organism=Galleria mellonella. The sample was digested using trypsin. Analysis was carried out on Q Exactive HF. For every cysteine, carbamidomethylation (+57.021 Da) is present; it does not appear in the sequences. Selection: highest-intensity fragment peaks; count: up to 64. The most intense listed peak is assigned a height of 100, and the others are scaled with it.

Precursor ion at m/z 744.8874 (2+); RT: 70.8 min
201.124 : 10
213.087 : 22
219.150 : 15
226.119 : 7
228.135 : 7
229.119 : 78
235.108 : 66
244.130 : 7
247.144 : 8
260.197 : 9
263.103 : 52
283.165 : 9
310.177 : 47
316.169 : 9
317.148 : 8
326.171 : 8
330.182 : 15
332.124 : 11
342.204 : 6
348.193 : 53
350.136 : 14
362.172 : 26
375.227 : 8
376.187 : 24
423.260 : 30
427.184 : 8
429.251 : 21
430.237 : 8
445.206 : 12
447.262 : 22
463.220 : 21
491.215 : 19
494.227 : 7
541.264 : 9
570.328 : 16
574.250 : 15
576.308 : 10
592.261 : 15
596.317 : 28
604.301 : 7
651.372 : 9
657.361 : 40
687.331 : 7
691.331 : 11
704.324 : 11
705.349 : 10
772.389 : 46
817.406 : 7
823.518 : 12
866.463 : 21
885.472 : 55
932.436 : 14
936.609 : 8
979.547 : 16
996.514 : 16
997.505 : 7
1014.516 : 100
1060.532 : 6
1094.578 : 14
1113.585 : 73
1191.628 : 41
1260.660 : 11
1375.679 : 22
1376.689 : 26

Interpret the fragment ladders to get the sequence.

Precursor neutral mass is 1487.760 Da (m/z 744.8874, charge state 2+).

The y-ion series, read from the C-terminus, with a start of 19.018 (water plus a proton):
y2 310.177: +291.159 = maybe K + Y; order not shown
y3 423.260: +113.083 = L/I
y4 570.328: +147.068 = F
y5 657.361: +87.033 = S
y6 772.389: +115.028 = D
y7 885.472: +113.083 = L/I
y8 1014.516: +129.044 = E
y9 1113.585: +99.069 = V
y10 1260.660: +147.075 = F
y11 1375.679: +115.019 = a gap consistent with D
Remaining mass between the last y ion and MH+: 113.09 = L/I

Beginning at a proton (1.007), read the b ions from the N-terminus:
b2 229.119: +228.112 = maybe D + L/I, or E + V, or M + P; order not shown
b3 376.187: +147.068 = F
b5 604.301: +228.114 = maybe D + L/I, or E + V; order not shown

Result: L[115.019]FVELDSFL[291.159], incomplete where a mass is shown. Any L could be I.

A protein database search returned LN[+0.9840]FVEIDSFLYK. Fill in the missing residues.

Gap 115.019 -> N[+0.9840] (115.027)
Gap 291.159 -> YK (291.158)
Total: 1487.755 Da calculated, 1487.760 Da from the precursor.

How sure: 0.99
Labelled peaks:
m/z 1014.52: y8
m/z 229.12: b2
m/z 1113.59: y9
m/z 235.11: SF internal
m/z 885.47: y7
m/z 348.19: a3
m/z 263.10: N[+0.9840]F internal
m/z 310.18: y2
m/z 772.39: y6
m/z 657.36: y5
m/z 423.26: y3
m/z 1376.69: y11 13C
m/z 362.17: N[+0.9840]FV internal
m/z 376.19: b3
m/z 1375.68: y11
m/z 463.22: IDSF internal
m/z 491.22: N[+0.9840]FVE internal
m/z 996.51: y8-H2O
m/z 570.33: y4
m/z 219.15: FV-CO internal
m/z 350.14: DSF internal
m/z 1260.66: y10
m/z 332.12: DSF-H2O internal
m/z 576.31: a5
m/z 201.12: a2
m/z 247.14: FV internal
m/z 604.30: b5
m/z 342.20: VEI internal